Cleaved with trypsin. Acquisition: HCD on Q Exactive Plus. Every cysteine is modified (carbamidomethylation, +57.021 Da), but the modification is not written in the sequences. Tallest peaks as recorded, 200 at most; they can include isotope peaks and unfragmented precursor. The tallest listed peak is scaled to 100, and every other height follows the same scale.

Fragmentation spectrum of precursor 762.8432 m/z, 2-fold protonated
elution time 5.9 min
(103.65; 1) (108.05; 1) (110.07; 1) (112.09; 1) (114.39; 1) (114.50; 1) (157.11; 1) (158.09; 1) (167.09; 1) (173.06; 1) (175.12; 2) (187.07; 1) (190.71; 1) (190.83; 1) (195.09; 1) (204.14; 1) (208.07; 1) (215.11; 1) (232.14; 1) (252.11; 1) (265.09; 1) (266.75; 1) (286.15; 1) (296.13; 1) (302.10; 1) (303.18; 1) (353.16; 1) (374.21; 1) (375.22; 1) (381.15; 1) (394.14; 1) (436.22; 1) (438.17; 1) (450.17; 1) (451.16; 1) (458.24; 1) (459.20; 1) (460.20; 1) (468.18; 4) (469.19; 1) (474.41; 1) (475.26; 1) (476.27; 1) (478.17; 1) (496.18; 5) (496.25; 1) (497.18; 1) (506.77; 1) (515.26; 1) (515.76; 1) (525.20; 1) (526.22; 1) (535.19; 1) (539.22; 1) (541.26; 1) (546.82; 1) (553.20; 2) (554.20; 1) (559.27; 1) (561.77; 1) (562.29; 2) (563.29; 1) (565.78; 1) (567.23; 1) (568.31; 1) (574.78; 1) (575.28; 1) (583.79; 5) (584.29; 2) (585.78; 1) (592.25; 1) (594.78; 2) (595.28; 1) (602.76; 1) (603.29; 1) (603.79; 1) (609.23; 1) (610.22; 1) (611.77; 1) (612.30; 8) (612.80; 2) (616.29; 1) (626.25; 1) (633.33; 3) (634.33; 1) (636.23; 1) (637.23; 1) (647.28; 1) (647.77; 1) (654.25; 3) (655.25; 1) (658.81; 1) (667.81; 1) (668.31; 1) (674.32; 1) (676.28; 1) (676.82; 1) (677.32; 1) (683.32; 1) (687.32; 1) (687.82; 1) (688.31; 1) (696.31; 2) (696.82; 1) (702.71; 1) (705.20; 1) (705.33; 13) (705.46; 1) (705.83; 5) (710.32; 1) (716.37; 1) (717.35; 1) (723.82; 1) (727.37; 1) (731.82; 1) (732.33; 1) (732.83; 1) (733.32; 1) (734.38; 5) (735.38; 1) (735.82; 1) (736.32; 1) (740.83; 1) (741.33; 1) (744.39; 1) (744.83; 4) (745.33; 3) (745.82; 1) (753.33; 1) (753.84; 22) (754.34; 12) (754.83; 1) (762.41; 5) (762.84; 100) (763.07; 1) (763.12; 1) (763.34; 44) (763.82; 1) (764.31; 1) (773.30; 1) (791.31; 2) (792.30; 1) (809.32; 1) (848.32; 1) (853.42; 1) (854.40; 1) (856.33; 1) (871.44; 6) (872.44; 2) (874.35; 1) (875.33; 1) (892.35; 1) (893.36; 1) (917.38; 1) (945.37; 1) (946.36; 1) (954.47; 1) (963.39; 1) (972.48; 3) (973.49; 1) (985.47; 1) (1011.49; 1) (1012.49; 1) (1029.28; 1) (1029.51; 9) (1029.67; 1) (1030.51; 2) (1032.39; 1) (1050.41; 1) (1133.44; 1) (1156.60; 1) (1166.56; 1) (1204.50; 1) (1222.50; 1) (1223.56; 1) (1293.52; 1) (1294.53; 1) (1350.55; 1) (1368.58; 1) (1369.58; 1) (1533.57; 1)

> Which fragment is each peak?
175.12 y1 +R; 232.14 y2 +G; 303.18 y3 +A; 374.21 y4 +A; 475.26 y5 +T; 562.29 y6 +S; 633.33 y7 +A; 734.38 y8 +T; 871.44 y9 +H; 436.22 y9^2+; 972.48 y10 +T; 1029.51 y11 +G; 515.26 y11^2+; 1166.56 y12 +H; 583.79 y12^2+; 612.30 y13^2+ +G; 676.82 y14^2+ +E; 705.33 y15^2+ +G; 173.06 b2 +DG; 302.10 b3 +E; 496.18 b5 +GH; 553.20 b6 +G; 654.25 b7 +T; 791.31 b8 +H; 892.35 b9 +T; 963.39 b10 +A; 1222.50 b13 +STA; 647.28 b14^2+ +A; 1350.55 b15 +G; 157.11 y1-H2O; 158.09 y1-NH3; 215.11 y2-NH3; 286.15 y3-NH3; 458.24 y5-NH3; 716.37 y8-H2O; 717.35 y8-NH3; 853.42 y9-H2O; 854.40 y9-NH3; 954.47 y10-H2O; 1011.49 y11-H2O; 574.78 y12-H2O^2+; 603.29 y13-H2O^2+; 667.81 y14-H2O^2+; 478.17 b5-H2O; 535.19 b6-H2O; 636.23 b7-H2O; 773.30 b8-H2O; 874.35 b9-H2O; 945.37 b10-H2O; 567.23 b12-H2O^2+; 1204.50 b13-H2O; 602.76 b13-H2O^2+; 468.18 a5; 525.20 a6; 626.25 a7; 753.84 p-H2O^2+; 762.84 p^2+; 167.09 int GH-CO; 187.07 int GE; 195.09 int GH; 252.11 int GHG; 296.13 int HGT; 353.16 int GHGT; 381.15 int GEGH; 110.07 immonium H; 112.09 immonium R-NH3; 375.22 y4 M+1; 469.19 a5 M+1; 497.18 b5 M+1; 515.76 y11^2+ M+1; 554.20 b6 M+1; 563.29 y6 M+1; 575.28 y12-H2O^2+ M+1; 584.29 y12^2+ M+1; 603.79 y13-H2O^2+ M+1; 612.80 y13^2+ M+1; 634.33 y7 M+1; 637.23 b7-H2O M+1; 647.77 b14^2+ M+1; 655.25 b7 M+1; 668.31 y14-H2O^2+ M+1; 677.32 y14^2+ M+1; 705.83 y15^2+ M+1; 735.38 y8 M+1; 754.34 p-H2O^2+ M+1; 754.83 p-H2O^2+ M+2; 763.34 p^2+ M+1; 872.44 y9 M+1; 973.49 y10 M+1; 1012.49 y11-H2O M+1; 1030.51 y11 M+1

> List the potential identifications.
DGEGHGTHTASTAAGR 99%

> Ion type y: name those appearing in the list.
y1, y2, y3, y4, y5, y6, y7, y8, y9, y10, y11, y12, y13, y14 and y15.